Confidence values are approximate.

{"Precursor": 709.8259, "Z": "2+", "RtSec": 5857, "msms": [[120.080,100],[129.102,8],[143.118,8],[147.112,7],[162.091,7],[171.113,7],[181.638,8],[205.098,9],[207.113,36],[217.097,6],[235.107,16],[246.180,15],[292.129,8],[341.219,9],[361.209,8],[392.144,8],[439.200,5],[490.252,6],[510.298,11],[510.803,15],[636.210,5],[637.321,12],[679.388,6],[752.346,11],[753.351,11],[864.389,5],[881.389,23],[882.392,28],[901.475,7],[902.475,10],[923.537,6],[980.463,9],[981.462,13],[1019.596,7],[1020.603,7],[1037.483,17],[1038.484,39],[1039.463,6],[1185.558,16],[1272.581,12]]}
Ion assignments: [(120.080, "Imm-F"), (207.113, "a2"), (881.389, "y7"), (1037.483, "y9"), (235.107, "b2"), (246.180, "y2"), (637.321, "y5"), (752.346, "y6"), (205.098, "FG internal"), (980.463, "y8"), (361.209, "y3"), (392.144, "EDF internal"), (292.129, "SFG internal"), (129.102, "y1-H2O"), (147.112, "y1"), (217.097, "b2-H2O"), (490.252, "y4"), (439.200, "b4")]
Call: FSFGVEDFEDVK
Match confidence: secure, 99%
Next best: none found
Molecular formula: C66H91N13O22 | Share of listed intensity explained: 55% | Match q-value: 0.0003 | Observed mass: 1417.637 Da | Stretches of unproven order: F1-S2

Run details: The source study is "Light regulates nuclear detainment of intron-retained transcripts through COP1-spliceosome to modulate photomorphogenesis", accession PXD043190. The sample derives from Arabidopsis thaliana. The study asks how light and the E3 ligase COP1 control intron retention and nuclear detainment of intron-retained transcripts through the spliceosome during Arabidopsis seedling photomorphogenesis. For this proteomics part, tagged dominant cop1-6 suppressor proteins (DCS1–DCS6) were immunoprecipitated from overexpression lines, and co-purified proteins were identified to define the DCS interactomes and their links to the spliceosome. Proteins were proteolysed with trypsin. Acquired on Orbitrap Fusion with HCD.